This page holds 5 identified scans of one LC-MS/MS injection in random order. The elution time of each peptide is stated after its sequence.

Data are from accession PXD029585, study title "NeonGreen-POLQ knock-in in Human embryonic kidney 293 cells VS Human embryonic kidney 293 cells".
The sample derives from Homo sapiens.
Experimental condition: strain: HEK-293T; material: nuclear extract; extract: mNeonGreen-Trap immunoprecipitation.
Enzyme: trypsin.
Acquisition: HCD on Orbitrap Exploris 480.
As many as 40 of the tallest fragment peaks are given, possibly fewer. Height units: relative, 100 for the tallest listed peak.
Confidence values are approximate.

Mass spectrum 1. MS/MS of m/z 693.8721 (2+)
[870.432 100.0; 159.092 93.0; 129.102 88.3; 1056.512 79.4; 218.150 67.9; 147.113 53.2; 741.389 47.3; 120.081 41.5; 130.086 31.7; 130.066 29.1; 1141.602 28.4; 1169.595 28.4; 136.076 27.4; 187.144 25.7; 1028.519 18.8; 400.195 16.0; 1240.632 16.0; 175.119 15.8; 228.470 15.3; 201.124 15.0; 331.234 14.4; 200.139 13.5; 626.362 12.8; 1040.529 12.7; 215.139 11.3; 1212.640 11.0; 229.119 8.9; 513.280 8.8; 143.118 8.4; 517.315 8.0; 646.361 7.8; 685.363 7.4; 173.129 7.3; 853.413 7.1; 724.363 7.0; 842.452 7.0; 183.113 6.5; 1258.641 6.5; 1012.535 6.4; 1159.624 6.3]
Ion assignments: y1 at 147.113; y2 at 218.150; y3 at 331.234; y4 at 517.315; y5 at 646.361; b3 at 400.195; b4 at 513.280; b5 at 626.362; b6 at 741.389; b7 at 870.432; b8 at 1056.512; b9 at 1169.595; b10 at 1240.632; y1-H2O at 129.102; y1-NH3 at 130.086; y2-H2O at 200.139; y2-NH3 at 201.124; b6-NH3 at 724.363; b7-NH3 at 853.413; a8 at 1028.519; a9 at 1141.602; a10 at 1212.640; prec-NH3^2 at 685.363; internal DL at 229.119; immonium W at 159.092
Likeliest peptide: RQDLIDEWIAK
Match confidence: secure, 99%
tR = 63.6 min

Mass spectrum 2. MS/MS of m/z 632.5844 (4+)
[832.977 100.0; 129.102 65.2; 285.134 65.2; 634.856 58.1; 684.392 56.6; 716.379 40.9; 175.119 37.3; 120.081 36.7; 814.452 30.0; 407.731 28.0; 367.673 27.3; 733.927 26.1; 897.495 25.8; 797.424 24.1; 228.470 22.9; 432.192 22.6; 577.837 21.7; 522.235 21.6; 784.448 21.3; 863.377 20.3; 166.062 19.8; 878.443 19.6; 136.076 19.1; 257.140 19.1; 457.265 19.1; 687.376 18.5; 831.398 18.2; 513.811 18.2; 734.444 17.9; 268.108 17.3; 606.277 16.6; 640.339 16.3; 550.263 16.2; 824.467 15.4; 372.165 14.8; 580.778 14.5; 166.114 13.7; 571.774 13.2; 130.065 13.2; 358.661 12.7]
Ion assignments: y1 at 175.119; y2^2 at 166.114; y7 at 814.452; y7^2 at 407.731; y8^2 at 457.265; y9^2 at 513.811; y10^2 at 577.837; y11^2 at 634.856; y12^2 at 684.392; y13^2 at 733.927; y14^2 at 784.448; y15^2 at 832.977; y16^2 at 897.495; b2 at 285.134; b3 at 372.165; b5 at 606.277; b6^2 at 367.673; b7 at 863.377; b7^2 at 432.192; b10^2 at 580.778; y7-NH3 at 797.424; y15-NH3^2 at 824.467; b6-H2O^2 at 358.661; b9-H2O^2 at 522.235; b10-H2O^2 at 571.774; a2 at 257.140; internal PLSGER at 640.339; immonium F at 120.081
Likeliest peptide: FHSPHQEPTVVNQIVPLSGERR
Match confidence: secure, 99%
tR = 45.0 min

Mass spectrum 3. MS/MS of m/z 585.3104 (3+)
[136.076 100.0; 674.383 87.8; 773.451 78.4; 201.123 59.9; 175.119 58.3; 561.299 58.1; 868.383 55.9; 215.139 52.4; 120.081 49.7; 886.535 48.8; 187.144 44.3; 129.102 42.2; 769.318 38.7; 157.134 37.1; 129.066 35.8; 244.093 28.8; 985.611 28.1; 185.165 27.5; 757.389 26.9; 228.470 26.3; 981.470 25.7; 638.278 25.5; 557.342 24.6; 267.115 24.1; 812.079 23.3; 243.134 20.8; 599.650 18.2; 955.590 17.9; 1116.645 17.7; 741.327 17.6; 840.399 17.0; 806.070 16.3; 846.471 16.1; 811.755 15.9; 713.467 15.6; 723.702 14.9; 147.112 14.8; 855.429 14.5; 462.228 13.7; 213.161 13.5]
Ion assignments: y4 at 462.228; y5 at 561.299; y6 at 674.383; y7 at 773.451; y8 at 886.535; y9 at 985.611; y10 at 1116.645; b2 at 243.134; b5 at 638.278; b6 at 769.318; b7 at 868.383; b8 at 981.470; a2 at 215.139; a6 at 741.327; internal VI-CO at 185.165; internal VI at 213.161
Likeliest peptide: LEEEHMVIVIVRDTA
Match confidence: secure, 99%
tR = 65.9 min

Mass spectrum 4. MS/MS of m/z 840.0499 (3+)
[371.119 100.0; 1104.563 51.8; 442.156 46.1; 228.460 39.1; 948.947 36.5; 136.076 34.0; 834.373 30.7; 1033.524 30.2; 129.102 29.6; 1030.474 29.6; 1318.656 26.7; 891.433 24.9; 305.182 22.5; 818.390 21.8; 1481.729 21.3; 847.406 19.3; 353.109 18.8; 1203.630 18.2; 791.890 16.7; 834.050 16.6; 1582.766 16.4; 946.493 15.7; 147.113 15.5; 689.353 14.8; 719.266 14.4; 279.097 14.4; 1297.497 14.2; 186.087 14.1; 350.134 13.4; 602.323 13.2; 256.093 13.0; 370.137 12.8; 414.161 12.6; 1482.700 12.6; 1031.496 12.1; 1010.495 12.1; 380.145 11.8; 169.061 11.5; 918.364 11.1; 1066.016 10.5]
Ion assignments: y1 at 147.113; y3 at 305.182; y6 at 689.353; y7 at 818.390; y8 at 946.493; y9 at 1033.524; y10 at 1104.563; y11 at 1203.630; y11^2 at 602.323; y12 at 1318.656; y13 at 1481.729; y14 at 1582.766; y14^2 at 791.890; y16^2 at 891.433; y17^2 at 948.947; y18^2 at 1030.474; y19^2 at 1066.016; b2 at 186.087; y1-H2O at 129.102; y15-NH3^2 at 847.406; b2-NH3 at 169.061; b3-NH3 at 256.093; b4-H2O at 370.137; b4-NH3 at 371.119; b5-NH3 at 442.156; b7-H2O at 719.266; b9-H2O at 918.364; b12-H2O at 1297.497; prec-H2O^3 at 834.050; prec-NH3^3 at 834.373; internal YD at 279.097; internal DAY at 350.134; internal TYD at 380.145; immonium Y at 136.076
Likeliest peptide: QGSDAYDAQTYDVASKEQQQSAK
Match confidence: secure, 99%
tR = 38.1 min

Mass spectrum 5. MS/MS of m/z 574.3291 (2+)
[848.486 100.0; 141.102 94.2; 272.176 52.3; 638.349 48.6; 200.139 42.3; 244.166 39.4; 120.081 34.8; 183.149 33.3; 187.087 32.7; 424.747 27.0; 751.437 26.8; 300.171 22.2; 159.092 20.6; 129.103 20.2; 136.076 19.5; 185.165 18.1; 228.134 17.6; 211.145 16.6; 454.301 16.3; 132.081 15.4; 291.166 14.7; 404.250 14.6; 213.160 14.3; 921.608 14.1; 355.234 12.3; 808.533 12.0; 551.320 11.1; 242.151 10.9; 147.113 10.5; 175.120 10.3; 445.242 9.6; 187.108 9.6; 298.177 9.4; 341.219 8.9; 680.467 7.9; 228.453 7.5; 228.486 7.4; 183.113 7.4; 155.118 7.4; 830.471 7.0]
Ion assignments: y1 at 147.113; y3 at 291.166; y4 at 404.250; y5 at 551.320; y6 at 638.349; y7 at 751.437; y8 at 848.486; y8^2 at 424.747; b2 at 300.171; y1-H2O at 129.103; y8-H2O at 830.471; a2 at 272.176; internal PL-CO at 183.149; internal PL at 211.145; internal PLS at 298.177; internal PLSF at 445.242; immonium F at 120.081; immonium W at 159.092
Likeliest peptide: LWPLSFLGSK
Match confidence: secure, 99%
Likely interfering peptide: NLLQLLPIPK (2+, m/z 574.87): b2 at 228.134; y2 at 244.166; b3 at 341.219; y4 at 454.301; y6 at 680.467; y7 at 808.533; y8 at 921.608
tR = 87.9 min